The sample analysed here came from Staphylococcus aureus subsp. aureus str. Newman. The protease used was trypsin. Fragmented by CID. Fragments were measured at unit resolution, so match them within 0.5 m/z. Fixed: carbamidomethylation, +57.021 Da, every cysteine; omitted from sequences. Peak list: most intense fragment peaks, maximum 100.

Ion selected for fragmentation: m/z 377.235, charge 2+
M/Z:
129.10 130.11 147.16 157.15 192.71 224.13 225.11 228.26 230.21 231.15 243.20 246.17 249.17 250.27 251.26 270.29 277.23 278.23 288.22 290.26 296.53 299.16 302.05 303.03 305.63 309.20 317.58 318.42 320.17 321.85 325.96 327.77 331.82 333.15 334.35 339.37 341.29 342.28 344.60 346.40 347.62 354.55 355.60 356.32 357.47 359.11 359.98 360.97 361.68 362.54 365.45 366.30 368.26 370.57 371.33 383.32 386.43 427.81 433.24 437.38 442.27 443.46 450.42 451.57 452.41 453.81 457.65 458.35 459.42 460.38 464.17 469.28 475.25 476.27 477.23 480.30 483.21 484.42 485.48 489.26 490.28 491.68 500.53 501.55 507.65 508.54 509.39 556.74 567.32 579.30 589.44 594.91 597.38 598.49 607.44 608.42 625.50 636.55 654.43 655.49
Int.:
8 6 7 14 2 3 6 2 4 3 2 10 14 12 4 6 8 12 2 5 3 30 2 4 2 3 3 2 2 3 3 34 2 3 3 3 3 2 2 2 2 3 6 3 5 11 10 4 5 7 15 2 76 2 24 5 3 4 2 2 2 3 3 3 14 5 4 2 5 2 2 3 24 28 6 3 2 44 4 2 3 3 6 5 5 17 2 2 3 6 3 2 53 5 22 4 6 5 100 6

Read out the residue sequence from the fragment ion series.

Precursor m/z 377.235 at 2+ works out to 752.455 Da neutral mass.

The y series goes from the C-terminus, and its starting value is water plus a proton (19.018):
y1 147.16: +128.14 = K/Q
y2 246.17: +99.01 = V
y3 383.32: +137.15 = H
y4 484.42: +101.10 = T
y5 597.38: +112.96 = L/I
y6 654.43: +57.05 = G
Spacing between the final y ion and MH+: 99.03 = V

Reading from the N-terminal end, the b series starts at a proton (1.007):
b 157.15: +156.14 = maybe R, or G + V; order not shown
b 270.29: +113.14 = L/I
b 371.33: +101.04 = T
b 607.44: +236.11 = maybe H + V; order not shown
Whole peptide (MH+, less water) minus the last b ion: 128.01 = K/Q

matched_peptide = VGLTHVK; calculated_mass = 752.454 Da. The mass differences alone cannot distinguish L from I or K from Q.

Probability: 99%
Fragment ions: {"y1": 147.16, "b2": 157.15, "y2": 246.17, "b3": 270.29, "y5(2+)": 299.16, "y6(2+)": 327.77, "prec-H2O(2+)": 368.26, "b4": 371.33, "y3": 383.32, "y4": 484.42, "y4 M+1": 485.48, "b5-H2O": 490.28, "b6-H2O": 589.44, "y5": 597.38, "y5 M+1": 598.49, "b6": 607.44, "b6 M+1": 608.42, "y6": 654.43, "y6 M+1": 655.49}